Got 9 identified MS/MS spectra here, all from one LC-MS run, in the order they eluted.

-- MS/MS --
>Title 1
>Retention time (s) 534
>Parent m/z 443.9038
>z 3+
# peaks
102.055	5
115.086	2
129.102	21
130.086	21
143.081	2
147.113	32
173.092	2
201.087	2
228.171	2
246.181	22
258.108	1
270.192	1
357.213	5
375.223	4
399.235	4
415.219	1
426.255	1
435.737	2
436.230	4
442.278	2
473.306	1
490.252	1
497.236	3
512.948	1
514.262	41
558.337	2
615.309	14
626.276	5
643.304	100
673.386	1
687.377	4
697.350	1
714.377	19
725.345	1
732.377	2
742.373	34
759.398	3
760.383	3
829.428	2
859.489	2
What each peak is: {"147.113": "y1 +K", "473.306": "y4 +PKT", "673.386": "y6 +EA", "859.489": "y8 +SV", "143.081": "b2 +AA", "129.102": "y1-H2O", "130.086": "y1-NH3", "115.086": "a2", "102.055": "imm(E)"}
Top candidate: AAADAASVEAPKTK
Chance of being right: 90%
Alternatives: none

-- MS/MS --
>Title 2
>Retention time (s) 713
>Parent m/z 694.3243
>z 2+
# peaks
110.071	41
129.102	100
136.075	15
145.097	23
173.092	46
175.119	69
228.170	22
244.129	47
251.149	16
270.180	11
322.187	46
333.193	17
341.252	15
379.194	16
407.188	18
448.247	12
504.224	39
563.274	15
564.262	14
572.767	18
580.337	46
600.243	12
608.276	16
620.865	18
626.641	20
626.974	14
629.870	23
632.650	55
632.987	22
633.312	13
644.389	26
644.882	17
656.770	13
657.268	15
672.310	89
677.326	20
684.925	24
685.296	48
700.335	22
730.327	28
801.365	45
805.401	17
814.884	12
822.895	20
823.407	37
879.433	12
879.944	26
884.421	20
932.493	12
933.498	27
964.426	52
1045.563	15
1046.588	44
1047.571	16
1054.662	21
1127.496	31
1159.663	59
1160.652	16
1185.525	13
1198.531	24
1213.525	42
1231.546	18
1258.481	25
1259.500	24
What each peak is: {"175.119": "y1 +R", "504.224": "y4 +PCE", "572.767": "y9^2", "608.276": "y10^2 +A", "173.092": "b2 +TA", "244.129": "b3 +A", "407.188": "b4 +Y", "884.421": "b8", "1213.525": "b11 +PCE", "730.327": "y6-NH3", "801.365": "y7-NH3", "964.426": "y8-NH3", "1127.496": "y9-NH3", "1198.531": "y10-NH3", "145.097": "a2", "379.194": "a4", "136.075": "imm(Y)"}
Top candidate: TAAYYASRPCER
Chance of being right: 90%
Alternatives: none

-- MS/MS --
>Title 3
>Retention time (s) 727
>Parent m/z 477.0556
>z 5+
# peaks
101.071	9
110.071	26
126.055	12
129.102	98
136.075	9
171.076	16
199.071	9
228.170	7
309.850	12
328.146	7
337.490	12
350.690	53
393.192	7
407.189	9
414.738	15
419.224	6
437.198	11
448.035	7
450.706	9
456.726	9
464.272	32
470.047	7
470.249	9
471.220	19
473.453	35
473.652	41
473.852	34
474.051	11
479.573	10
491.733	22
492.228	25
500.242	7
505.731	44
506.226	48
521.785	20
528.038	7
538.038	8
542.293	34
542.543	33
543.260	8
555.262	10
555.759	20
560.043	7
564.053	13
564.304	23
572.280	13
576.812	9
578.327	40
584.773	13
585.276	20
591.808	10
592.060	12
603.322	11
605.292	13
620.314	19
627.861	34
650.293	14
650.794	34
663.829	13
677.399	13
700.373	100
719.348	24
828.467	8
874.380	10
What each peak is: {"603.322": "y5", "700.373": "y6 +P", "350.690": "y6^2", "828.467": "y7 +K", "414.738": "y7^2", "464.272": "y8^2 +V", "309.850": "y8^3", "521.785": "y9^2 +D", "578.327": "y10^2 +I", "627.861": "y11^2 +V", "677.399": "y12^2 +V", "543.260": "b6", "129.102": "y1-H2O", "199.071": "b2-NH3", "874.380": "b9-NH3", "437.198": "b9-H2O^2", "505.731": "b10-H2O^2", "506.226": "b10-NH3^2", "555.262": "b11-H2O^2", "555.759": "b11-NH3^2", "605.292": "b12-NH3^2", "719.348": "b14-NH3^2", "101.071": "a1", "473.453": "precursor-H2O^5", "473.652": "precursor-NH3^5", "228.170": "internal VK", "110.071": "imm(H)", "136.075": "imm(Y)", "473.852": "precursor-NH3^5 isotope", "474.051": "precursor-NH3^5 2nd isotope"}
Top candidate: QSGGRGQYGHVVIDVKPNERGK
Chance of being right: 90%
Alternatives: none

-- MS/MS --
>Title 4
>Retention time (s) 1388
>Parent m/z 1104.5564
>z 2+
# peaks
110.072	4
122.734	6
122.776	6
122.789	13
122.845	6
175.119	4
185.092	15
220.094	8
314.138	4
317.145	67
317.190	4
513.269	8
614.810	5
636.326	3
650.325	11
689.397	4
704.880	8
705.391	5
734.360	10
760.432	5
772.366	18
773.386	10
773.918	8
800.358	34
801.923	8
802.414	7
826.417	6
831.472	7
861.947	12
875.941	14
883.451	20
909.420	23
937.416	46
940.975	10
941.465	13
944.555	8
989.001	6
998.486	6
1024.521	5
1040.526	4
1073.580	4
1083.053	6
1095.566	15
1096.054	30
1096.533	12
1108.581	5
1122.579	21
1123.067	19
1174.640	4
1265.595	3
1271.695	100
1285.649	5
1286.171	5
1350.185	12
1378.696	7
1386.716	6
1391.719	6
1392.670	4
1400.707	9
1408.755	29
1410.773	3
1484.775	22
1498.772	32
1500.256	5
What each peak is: {"175.119": "y1 +R", "689.397": "y6", "760.432": "y7 +A", "831.472": "y8 +A", "944.555": "y9 +I", "1073.580": "y10 +E", "1174.640": "y11 +T", "1271.695": "y12 +P", "1408.755": "y13 +H", "704.880": "y13^2", "801.923": "y15^2 +GH", "883.451": "y16^2 +Y", "940.975": "y17^2 +D", "998.486": "y18^2 +D", "800.358": "b7", "937.416": "b8 +H", "1391.719": "y13-NH3", "772.366": "a7", "909.420": "a8", "1095.566": "precursor-H2O^2", "1096.054": "precursor-NH3^2", "110.072": "imm(H)"}
Top candidate: IVDDYGHHPTEIAATLQTAR
Chance of being right: 99%
Alternatives: none

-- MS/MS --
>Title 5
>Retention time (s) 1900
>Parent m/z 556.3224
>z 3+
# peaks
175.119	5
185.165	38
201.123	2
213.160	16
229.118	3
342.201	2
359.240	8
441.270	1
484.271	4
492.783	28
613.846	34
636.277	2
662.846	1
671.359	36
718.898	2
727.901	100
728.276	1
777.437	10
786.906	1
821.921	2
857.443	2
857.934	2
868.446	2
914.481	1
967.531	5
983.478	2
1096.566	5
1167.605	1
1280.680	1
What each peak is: {"175.119": "y1 +R", "359.240": "y3 +AI", "492.783": "y9^2", "613.846": "y11^2 +IE", "671.359": "y12^2 +D", "727.901": "y13^2 +L", "777.437": "y14^2 +V", "213.160": "b2 +LV", "441.270": "b4 +LD", "967.531": "y9-NH3", "484.271": "y9-NH3^2", "1096.566": "y10-NH3", "662.846": "y12-NH3^2", "718.898": "y13-H2O^2", "185.165": "a2", "201.123": "internal LD-CO", "229.118": "internal LD", "342.201": "internal LDI"}
Top candidate: LVLDIEPGSRLDAIR
Chance of being right: 99%
Alternatives: none

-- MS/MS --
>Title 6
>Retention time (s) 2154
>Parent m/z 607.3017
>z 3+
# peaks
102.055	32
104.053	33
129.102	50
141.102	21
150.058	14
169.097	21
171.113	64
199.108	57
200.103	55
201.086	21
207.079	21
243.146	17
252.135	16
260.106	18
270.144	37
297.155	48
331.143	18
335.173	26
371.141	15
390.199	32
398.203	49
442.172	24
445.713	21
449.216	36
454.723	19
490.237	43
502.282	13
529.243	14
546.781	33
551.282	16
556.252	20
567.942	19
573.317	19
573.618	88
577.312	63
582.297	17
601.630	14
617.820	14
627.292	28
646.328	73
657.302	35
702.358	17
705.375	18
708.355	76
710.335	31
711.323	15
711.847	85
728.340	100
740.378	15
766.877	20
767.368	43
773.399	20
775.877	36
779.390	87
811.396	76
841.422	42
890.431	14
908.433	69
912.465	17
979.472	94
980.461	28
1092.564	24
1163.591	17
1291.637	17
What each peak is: {"150.058": "y1 +M", "207.079": "y2 +G", "335.173": "y3 +K", "449.216": "y4 +N", "577.312": "y5 +K", "708.355": "y6 +M", "779.390": "y7 +A", "390.199": "y7^2", "908.433": "y8 +E", "454.723": "y8^2", "979.472": "y9 +A", "490.237": "y9^2", "546.781": "y10^2 +L", "1163.591": "y11 +A", "582.297": "y11^2", "617.820": "y12^2 +A", "1291.637": "y13 +G", "646.328": "y13^2", "711.847": "y14^2 +M", "775.877": "y15^2 +Q", "811.396": "y16^2 +A", "573.618": "y17^3 +P", "199.108": "b2 +TP", "270.144": "b3 +A", "398.203": "b4 +Q", "529.243": "b5 +M", "657.302": "b7 +GA", "728.340": "b8 +A", "841.422": "b9 +L", "912.465": "b10 +A", "445.713": "y8-H2O^2", "766.877": "y15-H2O^2", "767.368": "y15-NH3^2", "252.135": "b3-H2O", "710.335": "b8-H2O", "171.113": "a2", "601.630": "precursor-NH3^3", "141.102": "internal PA-CO", "169.097": "internal PA", "200.103": "internal AQ", "201.086": "internal AE", "243.146": "internal KN", "260.106": "internal QM", "297.155": "internal PAQ", "331.143": "internal AQM", "502.282": "internal MKNK", "556.252": "internal PAQMGA", "102.055": "imm(E)", "104.053": "imm(M)"}
Top candidate: TPAQMGAALAEAMKNKGM
Chance of being right: 98%
Alternatives: none

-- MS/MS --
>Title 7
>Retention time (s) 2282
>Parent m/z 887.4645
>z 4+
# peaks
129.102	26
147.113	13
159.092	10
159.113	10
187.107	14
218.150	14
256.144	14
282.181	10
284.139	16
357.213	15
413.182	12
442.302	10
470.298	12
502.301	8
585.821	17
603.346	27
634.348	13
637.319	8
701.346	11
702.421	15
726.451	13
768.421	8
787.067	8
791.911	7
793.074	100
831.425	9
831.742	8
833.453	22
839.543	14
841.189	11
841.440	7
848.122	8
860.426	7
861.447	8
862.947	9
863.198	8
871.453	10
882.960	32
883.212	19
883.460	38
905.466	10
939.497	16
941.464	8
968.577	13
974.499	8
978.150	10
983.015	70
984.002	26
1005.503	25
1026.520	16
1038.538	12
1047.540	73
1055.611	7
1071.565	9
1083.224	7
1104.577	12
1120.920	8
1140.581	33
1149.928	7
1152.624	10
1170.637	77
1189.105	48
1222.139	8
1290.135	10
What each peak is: {"147.113": "y1 +K", "218.150": "y2 +A", "159.113": "y3^2 +V", "502.301": "y5 +GQ", "603.346": "y6 +T", "702.421": "y7 +V", "833.453": "y8 +M", "1005.503": "y10 +GD", "1104.577": "y11 +V", "768.421": "y14^2 +RFK", "882.960": "y16^2 +ND", "939.497": "y17^2 +I", "983.015": "y18^2 +S", "1047.540": "y19^2 +E", "1140.581": "y20^2 +W", "1189.105": "y21^2 +P", "793.074": "y21^3", "831.425": "y22^3 +D", "1290.135": "y23^2 +S", "860.426": "y23^3", "1026.520": "y27^3", "1083.224": "y29^3 +GI", "1120.920": "y30^3 +L", "1149.928": "y31^3 +S", "187.107": "b2 +VS", "357.213": "b4 +LG", "470.298": "b5 +I", "726.451": "b7 +KQ", "839.543": "b8 +L", "968.577": "b9 +E", "1055.611": "b10 +S", "1170.637": "b11 +D", "585.821": "b11^2", "634.348": "b12^2 +P", "791.911": "b14^2 +WE", "1222.139": "b21^2", "848.122": "b22^3 +V", "905.466": "b24^3 +GD", "129.102": "y1-H2O", "974.499": "y18-NH3^2", "1038.538": "y19-H2O^2", "282.181": "b3-H2O", "1152.624": "b11-H2O", "883.460": "b16-NH3^2", "442.302": "a5", "883.212": "precursor-NH3^4", "256.144": "internal PW-CO", "284.139": "internal PW", "413.182": "internal PWE", "159.092": "imm(W)"}
Top candidate: VSLGIKQLESDPWESINDRFKVGDMVTGQVAK
Chance of being right: 99%
Alternatives: none

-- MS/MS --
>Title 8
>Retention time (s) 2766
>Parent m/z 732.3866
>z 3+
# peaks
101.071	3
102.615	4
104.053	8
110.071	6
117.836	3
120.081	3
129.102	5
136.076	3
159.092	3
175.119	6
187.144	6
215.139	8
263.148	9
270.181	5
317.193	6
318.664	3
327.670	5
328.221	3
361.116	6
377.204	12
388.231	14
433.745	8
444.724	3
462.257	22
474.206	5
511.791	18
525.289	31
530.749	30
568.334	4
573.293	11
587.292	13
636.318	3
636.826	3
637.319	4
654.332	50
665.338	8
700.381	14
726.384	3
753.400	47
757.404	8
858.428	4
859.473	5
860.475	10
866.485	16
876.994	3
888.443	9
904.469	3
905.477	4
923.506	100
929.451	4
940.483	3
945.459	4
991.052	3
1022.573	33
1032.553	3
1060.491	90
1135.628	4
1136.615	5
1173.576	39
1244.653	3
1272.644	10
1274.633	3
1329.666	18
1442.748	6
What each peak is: {"175.119": "y1 +R", "317.193": "y3 +AA", "388.231": "y4 +A", "525.289": "y5 +H", "263.148": "y5^2", "654.332": "y6 +E", "327.670": "y6^2", "753.400": "y7 +V", "377.204": "y7^2", "866.485": "y8 +L", "433.745": "y8^2", "923.506": "y9 +G", "462.257": "y9^2", "1022.573": "y10 +V", "511.791": "y10^2", "568.334": "y11^2 +I", "1032.553": "y20^2", "587.292": "b5", "700.381": "b6 +L", "757.404": "b7 +G", "888.443": "b8 +M", "444.724": "b8^2", "945.459": "b9 +G", "1060.491": "b10 +D", "530.749": "b10^2", "1173.576": "b11 +I", "1272.644": "b12 +V", "636.826": "b12^2", "1329.666": "b13 +G", "665.338": "b13^2", "1442.748": "b14 +L", "904.469": "b17^2 +VEH", "636.318": "y6-H2O", "318.664": "y6-H2O^2", "1244.653": "a12", "726.384": "precursor-H2O^3", "270.181": "internal IVG", "361.116": "internal GMGD", "104.053": "imm(M)", "110.071": "imm(H)"}
Top candidate: MADRILGMGDIVGLVEHAAAR
Chance of being right: 99%
Alternatives: none

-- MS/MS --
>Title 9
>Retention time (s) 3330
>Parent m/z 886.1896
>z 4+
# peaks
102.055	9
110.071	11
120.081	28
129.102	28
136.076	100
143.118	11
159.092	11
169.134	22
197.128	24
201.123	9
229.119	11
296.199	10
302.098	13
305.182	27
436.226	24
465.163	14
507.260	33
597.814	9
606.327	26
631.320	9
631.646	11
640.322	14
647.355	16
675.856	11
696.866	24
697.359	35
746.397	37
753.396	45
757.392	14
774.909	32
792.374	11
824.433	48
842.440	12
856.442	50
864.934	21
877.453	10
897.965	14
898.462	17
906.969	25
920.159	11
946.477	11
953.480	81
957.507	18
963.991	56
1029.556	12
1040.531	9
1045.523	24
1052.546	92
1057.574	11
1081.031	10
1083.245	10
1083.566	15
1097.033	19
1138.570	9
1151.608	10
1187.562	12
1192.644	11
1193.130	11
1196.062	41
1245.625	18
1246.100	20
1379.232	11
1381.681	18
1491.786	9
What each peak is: {"305.182": "y3 +SAK", "436.226": "y4 +M", "507.260": "y5 +A", "606.327": "y6 +V", "753.396": "y7 +F", "824.433": "y8 +A", "953.480": "y9 +E", "1052.546": "y10 +V", "1151.608": "y11 +V", "1381.681": "y13 +DD", "640.322": "b11^2", "696.866": "b12^2 +I", "1491.786": "b13 +V", "746.397": "b13^2", "774.909": "b14^2 +G", "856.442": "b15^2 +Y", "906.969": "b16^2 +T", "963.991": "b17^2 +N", "1045.523": "b18^2 +Y", "697.359": "b18^3", "1081.031": "b19^2 +A", "1138.570": "b20^2 +D", "1196.062": "b21^2 +D", "129.102": "y1-H2O", "201.123": "y2-NH3", "631.320": "b11-H2O^2", "897.965": "b16-H2O^2", "898.462": "b16-NH3^2", "1187.562": "b21-NH3^2", "229.119": "internal VE", "302.098": "internal ADD", "465.163": "internal YADD", "102.055": "imm(E)", "110.071": "imm(H)", "120.081": "imm(F)", "136.076": "imm(Y)"}
Top candidate: TPHMMLLRGQNIVGYTNYADDVVEAFVAMSAK
Chance of being right: 99%
Alternatives: none

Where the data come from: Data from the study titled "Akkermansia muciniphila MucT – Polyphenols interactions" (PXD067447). The sample was prepared from Akkermansia muciniphila ATCC BAA-835. Experimental condition: strain: MucT (ATCC BAA-835); material: cells; medium: basal medium; treatment: vehicle control; time: 12 h. Digestion enzyme: trypsin. Setup: Orbitrap Exploris 480, HCD.